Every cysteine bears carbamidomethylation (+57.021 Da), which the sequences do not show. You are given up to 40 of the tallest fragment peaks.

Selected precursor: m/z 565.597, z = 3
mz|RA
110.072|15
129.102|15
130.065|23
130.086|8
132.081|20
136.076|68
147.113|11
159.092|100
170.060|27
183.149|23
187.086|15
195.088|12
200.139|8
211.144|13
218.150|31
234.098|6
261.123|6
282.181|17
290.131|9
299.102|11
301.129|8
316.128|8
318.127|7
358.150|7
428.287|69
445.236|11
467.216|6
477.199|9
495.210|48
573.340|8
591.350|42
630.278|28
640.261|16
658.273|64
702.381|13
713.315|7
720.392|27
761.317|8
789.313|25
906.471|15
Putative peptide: HGGWGYMWEYPIAK
Confidence: 0.99
Mods: none | Neutral mass: 1693.769 Da
Fragment matches: W immonium 159.092, y4 428.287, Y immonium 136.076, b6 658.273, b5 495.210, y5 591.350, y2 218.150, a6 630.278, y6 720.392, b7 789.313, internal PI-CO 183.149, internal PIA 282.181, b6-H2O 640.261, H immonium 110.072, y1-H2O 129.102, y7 906.471, internal PI 211.144, y6-H2O 702.381, b2 195.088, y1 147.113, b5-H2O 477.199, internal MW-CO 290.131, internal GGW 301.129, y2-H2O 200.139, internal WE 316.128, y1-NH3 130.086, a7 761.317, internal GGWG 358.150, internal MW 318.127, b3-H2O 234.098, a5 467.216, internal YP 261.123

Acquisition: Taxon: Homo sapiens. These are HCD spectra.